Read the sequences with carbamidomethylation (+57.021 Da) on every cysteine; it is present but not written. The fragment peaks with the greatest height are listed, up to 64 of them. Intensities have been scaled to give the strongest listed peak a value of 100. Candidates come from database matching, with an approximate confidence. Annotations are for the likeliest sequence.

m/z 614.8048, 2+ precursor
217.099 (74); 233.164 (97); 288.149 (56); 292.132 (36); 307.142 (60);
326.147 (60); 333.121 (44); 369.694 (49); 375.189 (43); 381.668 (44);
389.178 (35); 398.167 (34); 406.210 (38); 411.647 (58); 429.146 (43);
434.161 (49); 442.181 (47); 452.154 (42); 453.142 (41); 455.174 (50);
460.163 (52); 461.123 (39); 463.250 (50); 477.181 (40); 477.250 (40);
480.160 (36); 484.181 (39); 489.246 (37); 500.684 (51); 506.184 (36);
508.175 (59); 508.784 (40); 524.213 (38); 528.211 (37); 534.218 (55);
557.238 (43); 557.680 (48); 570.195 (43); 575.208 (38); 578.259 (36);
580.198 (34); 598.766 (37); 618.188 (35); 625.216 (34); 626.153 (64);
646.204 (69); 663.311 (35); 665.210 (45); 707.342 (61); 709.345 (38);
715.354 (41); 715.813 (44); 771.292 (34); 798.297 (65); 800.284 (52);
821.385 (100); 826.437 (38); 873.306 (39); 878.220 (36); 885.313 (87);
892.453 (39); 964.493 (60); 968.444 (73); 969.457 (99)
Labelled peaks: 307.142 [y2 +CK]; 406.210 [y3 +V]; 707.342 [y6 +ATE]; 821.385 [y7 +N]; 968.444 [y8 +F]; 389.178 [y3-NH3]; 233.164 [a2]
Sequences that fit:
* FIFNATEVCK 0.90
Monoisotopic mass: 1227.5958 Da; Backbone bonds with an ion: 5 of 9; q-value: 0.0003

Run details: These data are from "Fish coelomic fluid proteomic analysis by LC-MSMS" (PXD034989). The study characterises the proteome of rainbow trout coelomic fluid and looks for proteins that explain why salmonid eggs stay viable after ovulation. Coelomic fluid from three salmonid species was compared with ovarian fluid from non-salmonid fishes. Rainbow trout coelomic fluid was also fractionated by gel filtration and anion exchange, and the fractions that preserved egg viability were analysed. The digest was prepared with trypsin. Recorded on timsTOF Pro.